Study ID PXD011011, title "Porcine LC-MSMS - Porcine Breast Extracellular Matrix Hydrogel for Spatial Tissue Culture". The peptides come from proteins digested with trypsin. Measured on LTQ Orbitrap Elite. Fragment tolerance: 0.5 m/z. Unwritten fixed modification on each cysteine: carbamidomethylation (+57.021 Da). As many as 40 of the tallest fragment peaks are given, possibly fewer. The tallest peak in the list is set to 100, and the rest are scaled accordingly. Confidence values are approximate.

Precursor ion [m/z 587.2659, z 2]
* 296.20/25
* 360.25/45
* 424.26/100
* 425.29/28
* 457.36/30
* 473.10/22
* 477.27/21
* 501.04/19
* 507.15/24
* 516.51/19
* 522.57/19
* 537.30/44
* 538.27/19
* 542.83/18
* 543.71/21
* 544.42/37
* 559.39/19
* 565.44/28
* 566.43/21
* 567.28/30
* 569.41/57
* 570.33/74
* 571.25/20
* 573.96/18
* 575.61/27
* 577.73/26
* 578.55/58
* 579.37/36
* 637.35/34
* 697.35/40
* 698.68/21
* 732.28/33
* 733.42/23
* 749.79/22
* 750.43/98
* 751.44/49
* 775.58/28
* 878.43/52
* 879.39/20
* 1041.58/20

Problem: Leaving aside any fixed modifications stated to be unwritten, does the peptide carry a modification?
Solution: No, none to report.

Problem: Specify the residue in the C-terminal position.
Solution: N (asparagine).

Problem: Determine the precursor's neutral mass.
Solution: (m/z − 1.00728) × 2 = 1172.517 Da.

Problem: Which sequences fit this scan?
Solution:
1. ESIFCIQYN (confidence 99%)

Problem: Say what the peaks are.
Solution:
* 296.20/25 y2
* 360.25/45 unassigned
* 424.26/100 y3
* 425.29/28 y3 isotope
* 457.36/30 unassigned
* 473.10/22 unassigned
* 477.27/21 b4
* 501.04/19 unassigned
* 507.15/24 unassigned
* 516.51/19 unassigned
* 522.57/19 unassigned
* 537.30/44 y4
* 538.27/19 y4 isotope
* 542.83/18 unassigned
* 543.71/21 unassigned
* 544.42/37 unassigned
* 559.39/19 unassigned
* 565.44/28 unassigned
* 566.43/21 unassigned
* 567.28/30 unassigned
* 569.41/57 unassigned
* 570.33/74 unassigned
* 571.25/20 unassigned
* 573.96/18 unassigned
* 575.61/27 unassigned
* 577.73/26 unassigned
* 578.55/58 p-H2O++
* 579.37/36 unassigned
* 637.35/34 b5
* 697.35/40 y5
* 698.68/21 unassigned
* 732.28/33 unassigned
* 733.42/23 unassigned
* 749.79/22 unassigned
* 750.43/98 b6
* 751.44/49 b6 isotope
* 775.58/28 unassigned
* 878.43/52 b7
* 879.39/20 b7 isotope
* 1041.58/20 b8

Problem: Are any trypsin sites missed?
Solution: None present.

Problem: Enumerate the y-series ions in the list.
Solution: y2, y3, y4 and y5.